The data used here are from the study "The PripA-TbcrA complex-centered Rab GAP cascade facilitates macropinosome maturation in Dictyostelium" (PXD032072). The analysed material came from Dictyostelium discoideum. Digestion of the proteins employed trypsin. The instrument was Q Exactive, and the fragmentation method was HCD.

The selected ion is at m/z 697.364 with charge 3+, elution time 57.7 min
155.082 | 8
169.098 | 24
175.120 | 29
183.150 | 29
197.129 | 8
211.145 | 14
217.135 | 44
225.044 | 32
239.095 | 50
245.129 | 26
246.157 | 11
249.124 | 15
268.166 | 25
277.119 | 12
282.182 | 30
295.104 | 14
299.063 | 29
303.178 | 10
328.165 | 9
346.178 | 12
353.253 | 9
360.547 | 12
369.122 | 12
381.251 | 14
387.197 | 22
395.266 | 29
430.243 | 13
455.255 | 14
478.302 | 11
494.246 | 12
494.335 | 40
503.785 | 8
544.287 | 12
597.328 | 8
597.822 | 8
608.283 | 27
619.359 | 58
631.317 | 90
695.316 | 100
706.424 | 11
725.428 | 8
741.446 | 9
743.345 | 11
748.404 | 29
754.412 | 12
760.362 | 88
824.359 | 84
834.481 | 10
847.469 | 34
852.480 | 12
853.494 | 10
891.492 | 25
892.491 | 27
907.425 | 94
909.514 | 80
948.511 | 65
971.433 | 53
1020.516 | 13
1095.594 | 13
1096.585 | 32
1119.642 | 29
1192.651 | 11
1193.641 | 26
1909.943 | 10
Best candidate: VPALLTEQGPLFESNTM(+15.99)AR
Reliability: very high, 99%
Modifications: oxidation on M17
Formula: C91H148N24O30S
Share of listed intensity explained: 56%
Cleavages seen: 13 of 18
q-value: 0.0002
Residues the ladder does not order: V1-P2, T6-Q8, P10-L11, T16-M17
Identified fragments:
175.120: y1
246.157: y2
494.246: y4
608.283: y5
695.316: y6
824.359: y7
971.433: y8
197.129: b2
268.166: b3
381.251: b4
494.335: b5
852.480: b8
909.514: b9
1119.642: b11
430.243: y4-CH4SO
544.287: y5-CH4SO
631.317: y6-CH4SO
760.362: y7-CH4SO
907.425: y8-CH4SO
1020.516: y9-CH4SO
834.481: b8-H2O
891.492: b9-H2O
353.253: a4
282.182: internal PAL
395.266: internal PALL
892.491: b9-H2O+i